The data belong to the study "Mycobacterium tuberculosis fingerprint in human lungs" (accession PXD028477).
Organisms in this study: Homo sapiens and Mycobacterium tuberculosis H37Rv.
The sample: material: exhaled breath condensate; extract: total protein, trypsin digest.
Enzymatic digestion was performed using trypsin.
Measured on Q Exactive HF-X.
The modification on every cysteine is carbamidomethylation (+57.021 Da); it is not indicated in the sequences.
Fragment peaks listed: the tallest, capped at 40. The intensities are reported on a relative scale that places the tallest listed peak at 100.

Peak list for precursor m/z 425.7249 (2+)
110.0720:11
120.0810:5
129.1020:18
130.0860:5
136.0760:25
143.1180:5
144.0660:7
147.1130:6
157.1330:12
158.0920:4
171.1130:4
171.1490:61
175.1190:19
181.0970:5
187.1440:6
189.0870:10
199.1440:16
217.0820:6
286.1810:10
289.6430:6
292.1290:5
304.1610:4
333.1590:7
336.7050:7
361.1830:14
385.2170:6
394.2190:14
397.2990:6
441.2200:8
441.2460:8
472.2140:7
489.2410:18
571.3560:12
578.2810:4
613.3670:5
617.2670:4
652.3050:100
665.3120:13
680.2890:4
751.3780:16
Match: VVYQGER (0.99)
Theoretical neutral mass: 849.4345 Da
Precursor mass error: +0.9 ppm
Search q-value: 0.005
From protein: Beta-2-glycoprotein 1 (APOH, P02749)
Protein positions: 273-279
Species: Homo sapiens
Observed mass: 849.435 Da
Peptide ends: one end was not made by the enzyme
Matched peaks:
ion	m/z
y1 +R	175.1190
y2 +E	304.1610
y3 +G	361.1830
y4 +Q	489.2410
y5 +Y	652.3050
y6 +V	751.3780
b2 +VV	199.1440
y1-NH3	158.0920
y4-NH3	472.2140
a2	171.1490
int YQ	292.1290
immonium Y	136.0760